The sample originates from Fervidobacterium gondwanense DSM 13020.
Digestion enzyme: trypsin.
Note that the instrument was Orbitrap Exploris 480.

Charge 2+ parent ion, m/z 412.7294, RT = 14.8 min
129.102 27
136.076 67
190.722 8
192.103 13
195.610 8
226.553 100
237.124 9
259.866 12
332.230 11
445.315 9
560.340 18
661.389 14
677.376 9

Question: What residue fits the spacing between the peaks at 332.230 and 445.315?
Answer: The spacing of 113.085 matches leucine or isoleucine (L/I), whose residue mass is 113.084.

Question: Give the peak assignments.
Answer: {"y1-H2O": 129.102, "Imm-Y": 136.076, "a2": 237.124, "y3": 332.230, "y4": 445.315, "y5": 560.340, "y6": 661.389}

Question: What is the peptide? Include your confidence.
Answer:
1. YTDLKGK [confident]

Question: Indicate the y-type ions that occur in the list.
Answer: y3, y4, y5 and y6.

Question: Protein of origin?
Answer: Nucleoside-binding protein (SAMN02745226_00224, A0A1M7RVM2), residues 175 to 181.

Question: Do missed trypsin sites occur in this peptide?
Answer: No cut occurred after K5, so the count is 1.

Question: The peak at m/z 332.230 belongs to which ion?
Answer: At m/z 332.230 the ion is y3, which denotes the last 3 residues (KGK), charge 1+.